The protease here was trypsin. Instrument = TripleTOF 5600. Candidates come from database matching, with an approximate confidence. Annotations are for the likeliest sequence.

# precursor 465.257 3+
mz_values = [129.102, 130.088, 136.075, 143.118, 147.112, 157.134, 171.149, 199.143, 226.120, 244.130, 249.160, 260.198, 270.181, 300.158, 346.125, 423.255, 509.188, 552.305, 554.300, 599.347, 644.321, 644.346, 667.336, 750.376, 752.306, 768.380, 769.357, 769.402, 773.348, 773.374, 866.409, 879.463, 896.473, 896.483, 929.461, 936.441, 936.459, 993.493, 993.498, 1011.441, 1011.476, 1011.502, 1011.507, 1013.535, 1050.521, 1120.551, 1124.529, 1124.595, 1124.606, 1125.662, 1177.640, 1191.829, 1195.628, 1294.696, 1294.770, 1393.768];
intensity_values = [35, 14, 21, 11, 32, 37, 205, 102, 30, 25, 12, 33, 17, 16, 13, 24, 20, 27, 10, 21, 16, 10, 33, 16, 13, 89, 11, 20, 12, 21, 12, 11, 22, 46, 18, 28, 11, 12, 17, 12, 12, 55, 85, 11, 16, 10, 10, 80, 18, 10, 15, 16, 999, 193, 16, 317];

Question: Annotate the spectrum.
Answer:
147.112,y1
260.198,y2
423.255,y3
552.305,y4
667.336,y5
768.380,y6
896.473,y7
1011.502,y8
1124.595,y9
1195.628,y10
1294.696,y11
199.143,b2
270.181,b3
129.102,y1-18
130.088,y1-17
750.376,y6-18
879.463,y7-17
993.493,y8-18
171.149,a2
1393.768,prec
244.130,int DK
300.158,int ALD
346.125,int TDE
509.188,int TDEY
136.075,imm. Y

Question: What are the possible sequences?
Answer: VVALDKTDEYLK
Estimated probability: 99%

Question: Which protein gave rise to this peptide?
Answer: Catechol O-methyltransferase domain-containing protein 1 (COMTD1_6, A0A922IMG2), residues 98 to 109; the same sequence is also encoded elsewhere (other genes: 2).

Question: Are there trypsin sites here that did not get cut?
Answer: It contains 1, located after K6.

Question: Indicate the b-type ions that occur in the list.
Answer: b2 and b3.